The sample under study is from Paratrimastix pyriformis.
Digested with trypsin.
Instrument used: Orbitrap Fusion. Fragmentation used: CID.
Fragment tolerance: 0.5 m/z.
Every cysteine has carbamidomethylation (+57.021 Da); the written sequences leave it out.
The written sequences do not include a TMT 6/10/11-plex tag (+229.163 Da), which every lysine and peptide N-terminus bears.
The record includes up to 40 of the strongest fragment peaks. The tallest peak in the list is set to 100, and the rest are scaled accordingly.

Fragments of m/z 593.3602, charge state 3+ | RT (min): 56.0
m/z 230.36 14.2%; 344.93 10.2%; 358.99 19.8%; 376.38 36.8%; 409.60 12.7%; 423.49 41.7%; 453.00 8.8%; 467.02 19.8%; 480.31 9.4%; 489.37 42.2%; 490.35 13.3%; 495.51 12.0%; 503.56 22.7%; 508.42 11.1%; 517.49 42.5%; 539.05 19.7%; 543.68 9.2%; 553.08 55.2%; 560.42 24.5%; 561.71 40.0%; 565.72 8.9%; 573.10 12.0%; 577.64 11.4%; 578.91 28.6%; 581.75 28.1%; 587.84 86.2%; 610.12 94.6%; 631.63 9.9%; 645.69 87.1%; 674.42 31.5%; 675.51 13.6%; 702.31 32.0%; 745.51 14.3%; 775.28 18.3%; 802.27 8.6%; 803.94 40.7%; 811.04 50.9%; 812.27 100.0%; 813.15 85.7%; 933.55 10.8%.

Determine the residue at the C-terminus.
Residue: lysine (K).

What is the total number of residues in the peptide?
Number of residues: 10.

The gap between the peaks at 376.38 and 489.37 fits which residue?
With a residue mass of 113.08, leucine or isoleucine (L/I) matches the gap of 112.99.

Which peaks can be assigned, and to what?
y1: 376.38
y2: 489.37
y3: 560.42
y4: 674.42
y5: 745.51
y7: 933.55
b2²⁺: 358.99
b3²⁺: 423.49
b4²⁺: 467.02
b5²⁺: 517.49
b6²⁺: 553.08
b7²⁺: 610.12
b8²⁺: 645.69
b9²⁺: 702.31
b5-H2O²⁺: 508.42
y2 M+1: 490.35
y4 M+1: 675.51

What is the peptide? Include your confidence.
* KEESTANALK (confidence 0.99)

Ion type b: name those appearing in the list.
b2, b3, b4, b5, b6, b7, b8 and b9.

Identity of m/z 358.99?
The ion observed at m/z 358.99 is b2²⁺. It represents the first 2 residues (KE), charge 2+.

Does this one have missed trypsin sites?
1, after K1.

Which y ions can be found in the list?
y1, y2, y3, y4, y5 and y7.